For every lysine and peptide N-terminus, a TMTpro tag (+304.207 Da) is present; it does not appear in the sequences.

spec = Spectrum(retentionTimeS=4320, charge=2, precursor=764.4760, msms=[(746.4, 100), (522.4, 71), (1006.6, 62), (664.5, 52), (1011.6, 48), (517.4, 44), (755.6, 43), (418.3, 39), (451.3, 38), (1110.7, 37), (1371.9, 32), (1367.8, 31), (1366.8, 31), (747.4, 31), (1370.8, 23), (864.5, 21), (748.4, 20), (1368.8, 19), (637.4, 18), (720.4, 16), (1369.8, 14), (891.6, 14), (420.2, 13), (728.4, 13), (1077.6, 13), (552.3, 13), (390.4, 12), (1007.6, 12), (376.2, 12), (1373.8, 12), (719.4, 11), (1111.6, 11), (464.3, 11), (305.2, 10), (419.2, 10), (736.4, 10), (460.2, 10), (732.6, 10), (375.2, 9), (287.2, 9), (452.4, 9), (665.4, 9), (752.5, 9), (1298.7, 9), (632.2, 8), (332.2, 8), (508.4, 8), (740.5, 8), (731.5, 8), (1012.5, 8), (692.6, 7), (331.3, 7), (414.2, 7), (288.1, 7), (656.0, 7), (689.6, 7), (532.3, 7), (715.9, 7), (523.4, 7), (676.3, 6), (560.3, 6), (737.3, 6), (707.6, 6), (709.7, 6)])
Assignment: LVFVQDAK
Conf.: very high, 99%
Alternative assignments: n/a
PTMs: only the fixed ones
Molecular formula: C59[13C]14H120N12[15N]4O18
Precursor mass error: +3.7 ppm
Bonds covered: 6 of 7
Precursor neutral mass: 1526.937 Da
Order taken from the database: V4-Q5
Peak assignments:
- y2, 522.4
- b6, 1006.6
- b3, 664.5
- y6, 1011.6
- b2, 517.4
- prec-H2O++, 755.6
- b1, 418.3
- y1, 451.3
- y7, 1110.7
- y5, 864.5
- y3, 637.4
- b5, 891.6
- b7, 1077.6
- a1, 390.4
- b6 iso1, 1007.6
- y7 iso1, 1111.6
- b1 iso1, 419.2
- y1 iso1, 452.4
- b3 iso1, 665.4
- y6 iso1, 1012.5
- y2 iso1, 523.4

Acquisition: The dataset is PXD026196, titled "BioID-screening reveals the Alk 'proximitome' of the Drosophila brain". Sample source (organism): Drosophila melanogaster. Recorded for this sample: material: larval brain; extract: streptavidin pull-down of biotinylated proteins. Proteins were cut into peptides with trypsin. Setup: Orbitrap Fusion Lumos, CID. The fragment scans are low resolution (about ±0.5 m/z).